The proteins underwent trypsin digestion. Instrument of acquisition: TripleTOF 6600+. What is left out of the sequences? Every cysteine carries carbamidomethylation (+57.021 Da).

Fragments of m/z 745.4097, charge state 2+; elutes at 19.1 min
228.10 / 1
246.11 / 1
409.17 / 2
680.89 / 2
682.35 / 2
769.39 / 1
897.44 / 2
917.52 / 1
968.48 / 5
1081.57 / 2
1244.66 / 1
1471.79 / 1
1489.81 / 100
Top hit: EVSTRPFQLVTGR
Match probability: 0.60
Runners-up: none of these [0.40]
Neutral mass: 1488.805 Da
Peak assignments: y(12)^2+ at 680.89, y(8) at 917.52, y(11)-NH3 at 1244.66, p at 1489.81